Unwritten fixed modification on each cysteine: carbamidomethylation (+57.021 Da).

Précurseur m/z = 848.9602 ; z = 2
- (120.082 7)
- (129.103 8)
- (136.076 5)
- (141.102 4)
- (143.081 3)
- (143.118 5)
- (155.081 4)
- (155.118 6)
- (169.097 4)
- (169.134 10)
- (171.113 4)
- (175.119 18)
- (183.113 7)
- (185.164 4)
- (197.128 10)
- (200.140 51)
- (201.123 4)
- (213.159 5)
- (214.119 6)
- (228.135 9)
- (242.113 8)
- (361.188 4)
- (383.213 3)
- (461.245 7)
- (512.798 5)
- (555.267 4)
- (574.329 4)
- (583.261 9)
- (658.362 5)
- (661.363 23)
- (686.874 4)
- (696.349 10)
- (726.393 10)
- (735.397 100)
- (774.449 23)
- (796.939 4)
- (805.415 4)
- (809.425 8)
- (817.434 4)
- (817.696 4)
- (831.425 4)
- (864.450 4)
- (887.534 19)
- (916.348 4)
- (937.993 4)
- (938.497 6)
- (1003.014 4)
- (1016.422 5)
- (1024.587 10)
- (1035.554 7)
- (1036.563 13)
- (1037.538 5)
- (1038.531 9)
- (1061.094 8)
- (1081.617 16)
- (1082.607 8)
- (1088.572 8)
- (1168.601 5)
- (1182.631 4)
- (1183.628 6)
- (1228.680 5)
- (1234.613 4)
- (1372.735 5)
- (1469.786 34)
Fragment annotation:
* 735.397 = y14^2
* 200.140 = a2
* 1469.786 = y14
* 661.363 = y6
* 774.449 = y7
* 887.534 = y8
* 175.119 = y1
* 1081.617 = y10
* 1036.563 = b10
* 1024.587 = y9
* 726.393 = y14-H2O^2
* 228.135 = b2
* 583.261 = int(PGSFGH)
* 242.113 = int(PGS)
* 183.113 = int(IS-H2O)
* 461.245 = y4
* 120.082 = Imm-F
* 1228.680 = y11
* 658.362 = y12^2
* 512.798 = y9^2
* 1372.735 = y13
* 686.874 = y13^2
* 155.081 = int(PG)
* 201.123 = int(IS)
* 574.329 = y5
Match: NIPGSFGHLISLTANR
Match probability: 0.99
Mods: none; Chemical formula: C75H121N23O22; Explained intensity: 65%; Protein: Regulatory protein cII (Partial) (FRAAL5440, Q0REN5); Position in protein: 43-58; Measured neutral mass: 1695.906 Da

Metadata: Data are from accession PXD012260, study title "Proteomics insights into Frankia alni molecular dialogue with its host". The sample was obtained from Frankia alni ACN14a. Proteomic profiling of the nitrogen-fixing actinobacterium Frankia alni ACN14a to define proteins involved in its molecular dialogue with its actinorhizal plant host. Experimental condition: strain: ACN14a. Peptides were generated by digestion with trypsin. The peptides were measured on Q Exactive.